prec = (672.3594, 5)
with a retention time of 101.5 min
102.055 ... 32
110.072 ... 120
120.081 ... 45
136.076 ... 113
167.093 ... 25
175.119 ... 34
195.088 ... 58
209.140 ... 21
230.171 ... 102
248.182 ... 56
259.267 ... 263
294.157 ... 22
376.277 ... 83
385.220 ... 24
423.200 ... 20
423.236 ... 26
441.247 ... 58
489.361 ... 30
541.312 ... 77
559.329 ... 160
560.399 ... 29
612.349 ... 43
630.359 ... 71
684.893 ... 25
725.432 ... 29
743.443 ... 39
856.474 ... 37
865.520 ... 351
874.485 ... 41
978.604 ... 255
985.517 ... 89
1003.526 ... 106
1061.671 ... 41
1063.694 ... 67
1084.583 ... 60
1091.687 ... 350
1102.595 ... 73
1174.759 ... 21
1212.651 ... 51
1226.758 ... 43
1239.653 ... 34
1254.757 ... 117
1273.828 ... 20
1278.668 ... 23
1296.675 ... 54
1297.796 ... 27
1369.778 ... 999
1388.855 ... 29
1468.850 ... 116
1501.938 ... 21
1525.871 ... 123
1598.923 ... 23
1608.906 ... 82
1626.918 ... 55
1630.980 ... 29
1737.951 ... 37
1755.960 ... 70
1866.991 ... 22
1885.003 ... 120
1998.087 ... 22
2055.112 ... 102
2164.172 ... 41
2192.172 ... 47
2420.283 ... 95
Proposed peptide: [TMT6plex]-YK[TMT6plex]DLLYDVGTEEIGHVEM[Oxidation]LATMISR
ID confidence: tentative
Other candidates: [TMT6plex]-YK[TMT6plex]DLLYDVGTEEIGHVEMLATM[Oxidation]ISR [speculative]
Protein match: Uncharacterized protein YjqC (yjqC, O34423)
Protein positions: 55-79
Peak labels under the best match: 102.055 immonium E, 110.072 immonium H, 136.076 immonium Y, 167.093 int(GH-CO), 175.119 y1, 195.088 int(GH), 230.171 cleaved tag, 294.157 int(GHV), 423.200 int(GHVE), 865.520 b3, 874.485 y8-CH4SO, 978.604 b4, 1003.526 y9-CH4SO, 1063.694 a5, 1091.687 b5, 1102.595 y10-CH4SO, 1226.758 a6, 1239.653 y11-CH4SO, 1254.757 b6, 1296.675 y12-CH4SO, 1369.778 b7, 1468.850 b8, 1525.871 b9, 1598.923 a10, 1608.906 b10-H2O, 1626.918 b10, 1737.951 b11-H2O, 1755.960 b11, 1866.991 b12-H2O, 1885.003 b12, 1998.087 b13, 2055.112 b14, 2164.172 a15, 2192.172 b15, 2420.283 b17

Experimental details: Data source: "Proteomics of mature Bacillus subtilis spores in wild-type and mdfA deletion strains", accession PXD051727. This one is from Bacillus subtilis PY79. Sample details: strain: PY79; material: mature spores; extract: high pH reversed-phase peptide fraction; fraction: 5. The digestion used trypsin. For these measurements the instrument was Orbitrap Fusion.